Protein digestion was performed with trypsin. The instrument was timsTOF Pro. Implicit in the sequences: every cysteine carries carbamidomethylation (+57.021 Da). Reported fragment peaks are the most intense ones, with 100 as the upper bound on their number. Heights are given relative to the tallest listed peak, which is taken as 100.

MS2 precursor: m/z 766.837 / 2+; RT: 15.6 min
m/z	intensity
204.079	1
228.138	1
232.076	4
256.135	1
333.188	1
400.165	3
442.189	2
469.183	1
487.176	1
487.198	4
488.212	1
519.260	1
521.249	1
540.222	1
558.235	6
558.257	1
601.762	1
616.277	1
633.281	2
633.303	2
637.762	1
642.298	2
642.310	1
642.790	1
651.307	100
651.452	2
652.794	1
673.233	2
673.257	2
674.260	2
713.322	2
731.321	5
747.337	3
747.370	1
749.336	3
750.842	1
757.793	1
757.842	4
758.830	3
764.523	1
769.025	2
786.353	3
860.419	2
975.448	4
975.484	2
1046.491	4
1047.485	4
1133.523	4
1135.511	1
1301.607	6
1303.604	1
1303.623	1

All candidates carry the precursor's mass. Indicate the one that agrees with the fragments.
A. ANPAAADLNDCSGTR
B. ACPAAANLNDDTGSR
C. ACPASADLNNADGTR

Option C: ACPASADLNNADGTR. Matched b and y ions per candidate: 2 for A, 6 for B and 17 for C.

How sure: confident
Annotated peaks:
- a2, 204.08
- b2, 232.08
- y3, 333.19
- b4, 400.17
- b5-H2O, 469.18
- b5, 487.20
- y5, 519.26
- b6-H2O, 540.22
- b6, 558.24
- y11-H2O(2+), 558.26
- y6-NH3, 616.28
- y6, 633.30
- y13-H2O(2+), 642.30
- y13-NH3(2+), 642.79
- y13(2+), 651.31
- b7, 673.26
- y14(2+), 731.32
- y7, 747.34
- prec-H2O(2+), 757.84
- b8, 786.35
- y8, 860.42
- y9, 975.45
- y10, 1046.49
- y11, 1133.52
- y13, 1301.61